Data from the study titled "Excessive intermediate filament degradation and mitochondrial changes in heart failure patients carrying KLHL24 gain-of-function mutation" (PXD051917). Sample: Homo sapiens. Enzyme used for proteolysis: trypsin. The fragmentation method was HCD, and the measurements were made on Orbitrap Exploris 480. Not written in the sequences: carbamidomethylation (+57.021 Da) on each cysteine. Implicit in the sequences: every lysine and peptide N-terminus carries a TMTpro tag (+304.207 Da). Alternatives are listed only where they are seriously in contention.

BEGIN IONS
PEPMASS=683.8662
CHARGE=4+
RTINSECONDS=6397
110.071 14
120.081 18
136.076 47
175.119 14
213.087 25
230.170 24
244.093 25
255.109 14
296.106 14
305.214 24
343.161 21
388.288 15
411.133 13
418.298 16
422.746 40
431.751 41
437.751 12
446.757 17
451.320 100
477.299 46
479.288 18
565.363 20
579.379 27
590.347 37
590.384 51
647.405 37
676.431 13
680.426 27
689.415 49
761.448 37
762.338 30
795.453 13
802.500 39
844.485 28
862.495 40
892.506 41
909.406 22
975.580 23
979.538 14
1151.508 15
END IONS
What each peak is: 451.320: y1; 579.379: y2; 680.426: y3; 795.453: y4; 892.506: y5; 446.757: y5++; 979.538: y6; 477.299: b2; 590.384: b3; 647.405: b4; 761.448: b5; 862.495: b6; 975.580: b7; 437.751: y5-H2O++; 844.485: b6-H2O; 213.087: int PD; 244.093: int QD; 343.161: int VQD; 411.133: int CYS; 136.076: imm(Y); 305.214: intact tag
Peptide: TAIGNTLVQDICYSPDTQK [0.99]
Elemental formula: C106[13C]14H196N26[15N]4O39S
Mass error: +0.3 ppm
Share of listed intensity explained: 60%
Cleavages seen: 12 of 18
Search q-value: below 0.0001
Protein's organism: Homo sapiens
Neutral mass: 2731.436 Da
Residues the ladder does not order: T1-A2, V8-Y13